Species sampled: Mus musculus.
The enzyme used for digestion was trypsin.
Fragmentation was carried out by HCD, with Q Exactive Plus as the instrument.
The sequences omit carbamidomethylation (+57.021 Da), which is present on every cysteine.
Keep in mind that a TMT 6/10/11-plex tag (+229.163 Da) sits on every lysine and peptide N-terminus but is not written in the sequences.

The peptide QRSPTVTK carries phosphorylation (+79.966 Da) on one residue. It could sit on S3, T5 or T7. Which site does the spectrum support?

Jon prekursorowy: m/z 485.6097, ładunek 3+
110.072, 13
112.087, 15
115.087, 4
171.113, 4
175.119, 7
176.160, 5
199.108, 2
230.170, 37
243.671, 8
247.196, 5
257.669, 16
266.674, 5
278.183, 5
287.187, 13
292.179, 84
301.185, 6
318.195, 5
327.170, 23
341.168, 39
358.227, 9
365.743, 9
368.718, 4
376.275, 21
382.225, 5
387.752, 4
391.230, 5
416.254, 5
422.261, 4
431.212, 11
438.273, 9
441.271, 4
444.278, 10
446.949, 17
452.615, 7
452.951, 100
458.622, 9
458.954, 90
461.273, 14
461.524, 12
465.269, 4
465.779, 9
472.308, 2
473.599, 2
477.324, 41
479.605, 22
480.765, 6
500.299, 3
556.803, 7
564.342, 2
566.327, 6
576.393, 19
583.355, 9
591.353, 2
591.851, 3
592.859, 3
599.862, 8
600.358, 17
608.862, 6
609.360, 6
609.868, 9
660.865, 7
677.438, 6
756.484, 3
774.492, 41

On the basis of b(3)^2 at 341.168, y(4) at 677.438 and y(5) at 774.492, the site that fits is S3, not T5. S3, not T7, is consistent with b(3)^2 at 341.168, y(2) at 477.324 and y(5) at 774.492. The site of modification is S3; the peptide is QRS[Phospho]PTVTK.

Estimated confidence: very high
Fragment annotation:
imm R-17: 112.087
internal-PT-28: 171.113
internal-PT: 199.108
whole tag: 230.170
b(2)^2: 257.669
b(3)-98^2: 292.179
b(3)^2: 341.168
b(1): 358.227
y(1): 376.275
y(5)^2: 387.752
b(5)-98^2: 391.230
y(6)-98^2: 422.261
b(5)-18^2: 431.212
p-98^3: 452.951
y(2): 477.324
p-18^3: 479.605
y(3): 576.393
b(3)-98: 583.355
y(4): 677.438
y(5)-18: 756.484
y(5): 774.492